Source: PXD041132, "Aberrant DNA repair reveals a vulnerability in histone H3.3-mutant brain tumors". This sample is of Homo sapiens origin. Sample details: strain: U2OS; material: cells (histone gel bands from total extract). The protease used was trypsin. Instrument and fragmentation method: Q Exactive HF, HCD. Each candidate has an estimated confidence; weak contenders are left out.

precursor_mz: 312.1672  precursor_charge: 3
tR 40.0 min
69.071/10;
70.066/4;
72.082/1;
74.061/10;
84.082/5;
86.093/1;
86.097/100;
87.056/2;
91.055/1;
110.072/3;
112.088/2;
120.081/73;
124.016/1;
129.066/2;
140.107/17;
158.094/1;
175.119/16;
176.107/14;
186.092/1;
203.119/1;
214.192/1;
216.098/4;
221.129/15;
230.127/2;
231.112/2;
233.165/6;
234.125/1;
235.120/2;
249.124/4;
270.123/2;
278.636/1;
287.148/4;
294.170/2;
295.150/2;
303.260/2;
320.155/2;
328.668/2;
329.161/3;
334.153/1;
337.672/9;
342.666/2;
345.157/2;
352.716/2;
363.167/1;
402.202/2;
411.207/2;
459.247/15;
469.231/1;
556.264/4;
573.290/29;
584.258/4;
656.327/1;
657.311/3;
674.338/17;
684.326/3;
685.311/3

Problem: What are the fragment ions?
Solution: 175.119 [y_1] | 459.247 [y_3] | 230.127 [y_3 2+] | 573.290 [y_4] | 287.148 [y_4 2+] | 674.338 [y_5] | 337.672 [y_5 2+] | 411.207 [y_6 2+] | 158.094 [y_1-NH3] | 294.170 [y_2-H2O] | 295.150 [y_2-NH3] | 556.264 [y_4-NH3] | 278.636 [y_4-NH3 2+] | 656.327 [y_5-H2O] | 657.311 [y_5-NH3] | 328.668 [y_5-H2O 2+] | 329.161 [y_5-NH3 2+] | 402.202 [y_6-H2O 2+] | 233.165 [a_2] | 216.098 [internal TN] | 221.129 [internal FT-CO] | 231.112 [internal FT-H2O] | 249.124 [internal FT] | 345.157 [internal FTN-H2O] | 363.167 [internal FTN] | 74.061 [T immonium] | 86.097 [L/I immonium] | 87.056 [N immonium] | 110.072 [H immonium] | 112.088 [R-NH3 immonium] | 120.081 [F immonium]

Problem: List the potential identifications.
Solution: IFTNFHR
Probability: 85%
Could also be: LFTNFHR, 15%
Mass alone cannot separate the I and L versions.

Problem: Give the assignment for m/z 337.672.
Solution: The m/z 337.672 peak is y_5 2+, meaning the last 5 residues (TNFHR), charge 2+.